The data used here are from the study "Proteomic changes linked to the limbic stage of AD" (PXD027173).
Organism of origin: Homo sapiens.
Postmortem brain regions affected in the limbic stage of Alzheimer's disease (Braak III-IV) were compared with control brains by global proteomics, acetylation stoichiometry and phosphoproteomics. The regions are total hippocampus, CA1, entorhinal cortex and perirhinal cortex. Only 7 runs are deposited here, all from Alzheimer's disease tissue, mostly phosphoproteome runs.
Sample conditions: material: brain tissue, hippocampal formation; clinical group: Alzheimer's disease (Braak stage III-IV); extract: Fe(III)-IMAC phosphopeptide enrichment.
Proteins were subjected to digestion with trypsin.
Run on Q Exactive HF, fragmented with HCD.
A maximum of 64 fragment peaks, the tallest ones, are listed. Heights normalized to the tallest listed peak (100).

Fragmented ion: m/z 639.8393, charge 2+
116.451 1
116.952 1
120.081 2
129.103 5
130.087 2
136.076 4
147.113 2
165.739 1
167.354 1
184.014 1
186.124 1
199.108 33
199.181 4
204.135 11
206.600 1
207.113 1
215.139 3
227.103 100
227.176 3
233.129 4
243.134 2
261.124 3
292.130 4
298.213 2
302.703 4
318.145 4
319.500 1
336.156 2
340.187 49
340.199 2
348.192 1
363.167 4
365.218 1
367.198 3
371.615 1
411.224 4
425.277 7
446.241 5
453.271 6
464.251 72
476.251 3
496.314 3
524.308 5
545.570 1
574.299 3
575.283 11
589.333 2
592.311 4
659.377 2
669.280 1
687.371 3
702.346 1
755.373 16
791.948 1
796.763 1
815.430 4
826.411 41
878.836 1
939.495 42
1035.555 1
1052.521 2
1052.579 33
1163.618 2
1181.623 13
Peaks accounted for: {"y1-H2O": 129.103, "y1-NH3": 130.087, "imm. Y": 136.076, "y1": 147.113, "y2-H2O": 186.124, "a2": 199.108, "int. II-CO": 199.181, "y2": 204.135, "int. EI-CO": 215.139, "b2": 227.103, "int. II": 227.176, "int. PY-CO": 233.129, "int. EI": 243.134, "int. PY": 261.124, "int. YQ": 292.130, "int. IIA": 298.213, "int. PYG": 318.145, "b3": 340.187, "int. IAY": 348.192, "int. AYQ": 363.167, "y3": 367.198, "a4": 425.277, "y4-H2O": 446.241, "b4": 453.271, "y4": 464.251, "int. IAYQ": 476.251, "a5": 496.314, "b5": 524.308, "y5-NH3": 575.283, "y5": 592.311, "a6": 659.377, "b6": 687.371, "y6": 755.373, "b7": 815.430, "y7": 826.411, "y8": 939.495, "y9-NH3": 1035.555, "y9": 1052.579, "y10-H2O": 1163.618, "y10": 1181.623}
Assignment: PEIIAYQPYGK
Match probability: 0.99
Precursor error: -1.2 ppm